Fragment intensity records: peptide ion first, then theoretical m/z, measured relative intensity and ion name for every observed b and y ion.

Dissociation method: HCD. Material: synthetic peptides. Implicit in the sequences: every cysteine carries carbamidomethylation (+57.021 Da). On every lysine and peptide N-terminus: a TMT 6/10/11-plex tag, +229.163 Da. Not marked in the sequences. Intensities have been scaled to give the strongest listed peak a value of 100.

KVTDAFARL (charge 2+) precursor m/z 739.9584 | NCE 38
288.2030	4	y2
359.2401	4	y3
451.7892	34	b4^2
487.3078	21	b5^2
506.3085	3	y4
560.8420	26	b6^2
577.3456	100	y5
587.4281	18	b1
596.3605	20	b7^2
674.4111	22	b8^2
686.4965	6	b2
692.3726	4	y6
787.5442	3	b3
793.4203	5	y7
892.4887	8	y8
902.5712	54	b4
973.6083	5	b5
1120.6766	4	b6
1191.7137	6	b7

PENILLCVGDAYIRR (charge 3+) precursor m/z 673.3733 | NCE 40
175.1190	57	y1
222.6557	1	y3^2
304.1874	3	y4^2
331.2201	2	y2
339.7059	54	y5^2
397.2194	2	y6^2
425.7301	3	y7^2
444.3041	3	y3
456.2656	21	b2
475.2643	3	y8^2
555.2797	3	y9^2
570.3085	100	b3
607.3674	4	y4
611.8217	3	y10^2
668.3637	3	y11^2
678.4045	17	y5
683.3926	92	b4
724.9058	1	y12^2
781.9272	2	y13^2
793.4315	8	y6
796.4766	60	b5
850.4530	10	y7
909.5607	25	b6
922.5005	6	b14^2
949.5214	6	y8
1069.5913	7	b7
1109.5520	7	y9
1168.6598	1	b8
1222.6361	4	y10
1335.7202	1	y11
1340.7081	3	b10

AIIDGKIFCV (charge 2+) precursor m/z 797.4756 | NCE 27
278.1169	4	y2
301.2073	29	b1
414.2914	38	b2
527.3754	22	b3
528.8445	19	b6^2
585.3865	57	b7^2
642.4024	100	b4
658.9208	65	b8^2
699.4238	3	b5
738.9361	68	b9^2
952.5488	83	y6
1067.5757	16	y7
1169.7659	4	b7
1180.6598	19	y8
1293.7438	14	y9

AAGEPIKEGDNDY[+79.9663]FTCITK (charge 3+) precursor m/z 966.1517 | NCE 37
301.2073	51	b1
372.2444	34	b2
376.2757	100	y1
429.2659	8	b3
477.3234	47	y2
558.3085	64	b4
563.3552	19	b7^2
590.4075	14	y3
627.8765	32	b8^2
655.3613	9	b5
656.3873	9	b9^2
713.9008	59	b10^2
750.4381	24	y4
768.4453	17	b6
770.9222	11	b11^2
828.4357	31	b12^2
851.4858	16	y5
998.5542	14	y6
1065.0050	8	y13^2
1241.5839	13	y7

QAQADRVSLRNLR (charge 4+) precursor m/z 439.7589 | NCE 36
175.1190	87	y1
279.6772	3	y4^2
288.2030	15	y2
336.2192	4	y5^2
338.5491	24	y8^3
358.2288	100	b1
379.7352	10	y6^2
400.5704	2	y10^3
402.2459	24	y3
429.2659	90	b2
443.2566	4	y11^3
450.2485	13	b6^2
452.2633	11	b10^3
466.9357	11	y12^3
507.3200	7	y8^2
527.9723	4	b12^3
543.2987	16	b8^2
557.3245	22	b3
599.8407	8	b9^2
600.3520	5	y10^2
628.3616	5	b4
664.3813	2	y11^2
699.8998	7	y12^2
743.3885	7	b5

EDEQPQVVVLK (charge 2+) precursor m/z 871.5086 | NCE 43
359.2128	26	b1
376.2757	56	y1
474.2397	100	b2
489.3598	42	y2
588.4282	28	y3
603.2823	61	b3
687.4966	18	y4
731.3409	68	b4
786.5651	7	y5
828.3937	7	b5
914.6236	2	y6
956.4523	26	b6
1011.6764	11	y7
1055.5206	12	b7
1154.5891	8	b8
1253.6575	3	b9

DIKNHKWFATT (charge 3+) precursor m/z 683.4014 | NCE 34
120.0655	11	y1
221.1132	9	y2
345.1971	100	b1
408.2732	18	b3^2
458.2812	17	b2
465.2946	26	b4^2
533.8241	33	b5^2
712.4531	17	b6^2
795.9615	4	y9^2
815.5391	4	b3
852.5035	16	y10^2
879.0269	8	b8^2
929.5820	10	b4
982.5559	8	y6
1066.6410	4	b5
1119.6149	4	y7

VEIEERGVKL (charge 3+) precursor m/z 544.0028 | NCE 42
132.1019	5	y1
329.2386	37	b1
401.2790	34	y5^2
458.2812	100	b2
465.8003	93	y6^2
489.3598	58	y2
493.2794	16	b6^2
521.7902	4	b7^2
530.3217	8	y7^2
571.3653	47	b3
586.8636	21	y8^2
588.4282	13	y3
645.4497	50	y4
651.3849	15	y9^2
700.4079	56	b4
829.4504	13	b5
930.5934	1	y6
985.5516	1	b6
1059.6360	2	y7
1141.6415	2	b8
1301.7626	5	y9

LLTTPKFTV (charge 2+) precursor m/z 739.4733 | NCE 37
219.1339	1	y2
343.2543	100	b1
456.3383	43	b2
556.8758	20	b6^2
557.3860	35	b3
630.4100	16	b7^2
658.4337	26	b4
680.9338	10	b8^2
723.4603	3	y4
820.5130	42	y5
921.5607	10	y6
1022.6083	12	y7
1135.6924	12	y8

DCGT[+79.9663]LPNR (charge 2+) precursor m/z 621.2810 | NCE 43
175.1190	100	y1
289.1619	5	y2
345.1971	55	b1
386.2146	51	y3
499.2987	33	y4
505.2278	21	b2
562.2493	22	b3

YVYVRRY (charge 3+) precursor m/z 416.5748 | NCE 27
182.0812	4	y1
297.1795	8	y4^2
338.1823	9	y2
393.2336	60	b1
428.2454	8	y6^2
455.7710	12	b5^2
492.3019	100	b2
494.2834	16	y3
655.3653	39	b3